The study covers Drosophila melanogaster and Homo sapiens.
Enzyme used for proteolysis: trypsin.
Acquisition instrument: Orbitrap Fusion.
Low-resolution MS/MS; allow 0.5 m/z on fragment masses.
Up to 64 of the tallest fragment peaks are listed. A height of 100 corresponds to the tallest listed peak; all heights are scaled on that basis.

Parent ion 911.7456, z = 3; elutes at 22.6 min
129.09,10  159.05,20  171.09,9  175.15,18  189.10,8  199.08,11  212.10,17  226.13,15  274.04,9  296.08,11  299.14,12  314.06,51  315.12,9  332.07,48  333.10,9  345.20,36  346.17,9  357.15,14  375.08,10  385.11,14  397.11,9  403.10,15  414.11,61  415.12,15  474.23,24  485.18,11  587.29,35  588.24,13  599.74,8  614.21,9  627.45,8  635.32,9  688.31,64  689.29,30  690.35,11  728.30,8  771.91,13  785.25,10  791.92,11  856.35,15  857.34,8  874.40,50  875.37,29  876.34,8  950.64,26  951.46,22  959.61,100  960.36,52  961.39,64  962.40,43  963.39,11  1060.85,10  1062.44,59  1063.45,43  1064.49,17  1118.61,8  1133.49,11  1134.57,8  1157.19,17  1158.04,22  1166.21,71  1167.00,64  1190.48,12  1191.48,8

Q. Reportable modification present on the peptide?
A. Negative.

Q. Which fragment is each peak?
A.
175.15,y(1)+
345.20,y(3)+
474.23,y(4)+
587.29,y(5)+
688.31,y(6)+
874.40,y(7)+
961.39,y(8)+
1062.44,y(9)+
1133.49,y(10)+
1190.48,y(11)+
959.61,y(18)++
1060.85,y(20)++
1166.21,y(22)++
332.07,b(3)+
403.10,b(4)+
614.21,b(6)+
199.08,b(2)-H2O+
314.06,b(3)-H2O+
385.11,b(4)-H2O+
791.92,b(16)-H2O++
189.10,a(2)+
375.08,a(4)+
159.05,immonium W
588.24,y(5)+ M+1
689.29,y(6)+ M+1
875.37,y(7)+ M+1
962.40,y(8)+ M+1
1063.45,y(9)+ M+1
1134.57,y(10)+ M+1
1191.48,y(11)+ M+1

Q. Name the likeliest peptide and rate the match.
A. ESDAPNSDPKDSGENGATSWTLEGLR
Estimated confidence: firm, 99%
Close rivals: none found

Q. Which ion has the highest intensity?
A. At m/z 959.61: y(18)++, corresponding to the last 18 residues (PKDSGENGATSWTLEGLR), charge 2+.

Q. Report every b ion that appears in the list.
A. b3, b4 and b6.

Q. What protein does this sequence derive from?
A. RNA polymerase II transcriptional coactivator (Ssb-c31a, Q9VLR5, Drosophila melanogaster), residues 30 to 55.

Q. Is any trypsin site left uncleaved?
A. The sequence shows 1: after K10.